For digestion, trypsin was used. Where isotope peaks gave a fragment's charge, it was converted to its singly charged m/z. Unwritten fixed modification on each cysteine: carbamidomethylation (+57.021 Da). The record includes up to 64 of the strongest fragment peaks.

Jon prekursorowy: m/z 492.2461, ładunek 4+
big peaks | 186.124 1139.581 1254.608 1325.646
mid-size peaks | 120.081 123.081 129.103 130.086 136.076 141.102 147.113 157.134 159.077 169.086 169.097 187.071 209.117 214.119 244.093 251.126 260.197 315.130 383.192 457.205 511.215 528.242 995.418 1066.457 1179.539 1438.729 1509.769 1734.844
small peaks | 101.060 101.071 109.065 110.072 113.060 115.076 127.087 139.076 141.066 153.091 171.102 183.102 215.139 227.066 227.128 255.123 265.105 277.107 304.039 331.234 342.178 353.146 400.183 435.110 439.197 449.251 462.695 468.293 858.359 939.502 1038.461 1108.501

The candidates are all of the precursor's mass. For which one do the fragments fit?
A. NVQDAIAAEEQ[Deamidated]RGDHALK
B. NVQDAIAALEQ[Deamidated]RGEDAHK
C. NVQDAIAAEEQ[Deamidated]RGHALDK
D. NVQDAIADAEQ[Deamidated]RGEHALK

(D)
Matched b and y ions per candidate: 12 for A, 9 for B, 9 for C and 14 for D.

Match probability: 90%
Marked peaks: immonium Q 101.07, immonium H 110.07, y1-H2O 129.10, y1-NH3 130.09, y1 147.11, internal DA-CO 159.08, a2 186.12, internal DA 187.07, b2 214.12, internal QD 244.09, y2 260.20, internal QDA 315.13, y3 331.23, b3 342.18, b4-H2O 439.20, b4 457.21, y4 468.29, b5-NH3 511.22, b5 528.24, y8 939.50, y10 1139.58, y11 1254.61, y12 1325.65, y13 1438.73, y14 1509.77, y16-H2O 1734.84